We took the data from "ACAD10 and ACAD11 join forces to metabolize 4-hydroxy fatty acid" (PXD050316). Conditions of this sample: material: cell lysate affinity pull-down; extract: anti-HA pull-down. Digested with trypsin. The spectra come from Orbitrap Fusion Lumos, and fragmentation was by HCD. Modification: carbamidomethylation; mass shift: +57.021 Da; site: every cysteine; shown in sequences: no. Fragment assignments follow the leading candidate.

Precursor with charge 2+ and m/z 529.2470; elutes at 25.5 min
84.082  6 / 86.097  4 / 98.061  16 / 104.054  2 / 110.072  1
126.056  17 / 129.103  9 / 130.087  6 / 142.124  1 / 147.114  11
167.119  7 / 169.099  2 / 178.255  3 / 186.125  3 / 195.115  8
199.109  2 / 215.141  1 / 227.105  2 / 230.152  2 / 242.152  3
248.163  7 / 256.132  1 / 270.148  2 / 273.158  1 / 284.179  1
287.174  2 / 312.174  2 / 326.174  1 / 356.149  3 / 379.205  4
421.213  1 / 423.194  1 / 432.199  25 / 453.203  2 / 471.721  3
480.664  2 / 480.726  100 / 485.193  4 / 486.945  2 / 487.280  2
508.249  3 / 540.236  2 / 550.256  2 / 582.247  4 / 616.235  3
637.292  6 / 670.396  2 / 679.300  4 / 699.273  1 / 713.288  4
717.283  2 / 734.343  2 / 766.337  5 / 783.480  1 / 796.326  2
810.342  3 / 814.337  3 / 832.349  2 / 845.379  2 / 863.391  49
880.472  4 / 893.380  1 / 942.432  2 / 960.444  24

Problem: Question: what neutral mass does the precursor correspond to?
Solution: Taking the proton mass 1.00728 off the m/z and then multiplying by 2 gives 1056.479 Da.

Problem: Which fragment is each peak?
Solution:
* 147.114 = y1+
* 248.163 = y2+
* 379.205 = y3+
* 508.249 = y4+
* 637.292 = y5+
* 766.337 = y6+
* 863.391 = y7+
* 432.199 = y7++
* 960.444 = y8+
* 480.726 = y8++
* 195.115 = b2+
* 421.213 = b4+
* 550.256 = b5+
* 679.300 = b6+
* 810.342 = b7+
* 129.103 = y1-H2O+
* 130.087 = y1-NH3+
* 230.152 = y2-H2O+
* 845.379 = y7-H2O+
* 423.194 = y7-H2O++
* 942.432 = y8-H2O+
* 471.721 = y8-H2O++
* 893.380 = b8-H2O+
* 167.119 = a2+
* 199.109 = internal-PE-CO
* 227.105 = internal-PE
* 356.149 = internal-PEE
* 453.203 = internal-PPEE
* 485.193 = internal-PEEE
* 582.247 = internal-PPEEE
* 616.235 = internal-PEEEM
* 713.288 = internal-PPEEEM
* 717.283 = internal-PEEEMT
* 84.082 = imm(K-NH3)
* 104.054 = imm(M)

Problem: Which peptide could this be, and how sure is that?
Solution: PPPEEEMTK - very high

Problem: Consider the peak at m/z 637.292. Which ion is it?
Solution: The signal at m/z 637.292 is annotated y5+: the last 5 residues (EEMTK), charge 1+.

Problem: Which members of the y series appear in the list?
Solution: y1, y2, y3, y4, y5, y6, y7 and y8.